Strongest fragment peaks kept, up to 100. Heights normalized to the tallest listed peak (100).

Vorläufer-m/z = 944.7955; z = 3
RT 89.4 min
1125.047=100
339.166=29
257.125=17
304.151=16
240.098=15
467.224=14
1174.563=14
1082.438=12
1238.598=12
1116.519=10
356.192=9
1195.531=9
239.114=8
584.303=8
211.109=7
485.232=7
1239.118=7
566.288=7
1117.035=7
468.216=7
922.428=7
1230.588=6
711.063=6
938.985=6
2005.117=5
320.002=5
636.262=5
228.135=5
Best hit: EVQQVPAGERPLWFIC(cam)SGMGTQWR
Certainty: 90%
Monoisotopic mass: 2831.3636 Da
Explained intensity: 76%
Measured neutral mass: 2831.365 Da
Peak labels: 211.109 [b2-H2O], 228.135 [int. VQ], 257.125 [int. QQ], 339.166 [b3-H2O], 356.192 [int. VQQ], 467.224 [b4-H2O], 468.216 [b4-NH3], 485.232 [b4], 566.288 [b5-H2O], 584.303 [b5], 922.428 [y8], 1082.438 [y9], 1116.519 [y19-NH3++], 1125.047 [y19++], 1174.563 [y20++], 1195.531 [y10], 1238.598 [y21++]

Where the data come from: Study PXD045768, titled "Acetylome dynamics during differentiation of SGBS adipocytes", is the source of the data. The sample derives from Homo sapiens. Recorded for this sample: strain: SGBS; material: differentiating adipocytes (cells); treatment: adipogenic differentiation; extract: acetyl-lysine immunoaffinity enriched peptides. Digestion enzyme: trypsin. These spectra were measured on Q Exactive HF.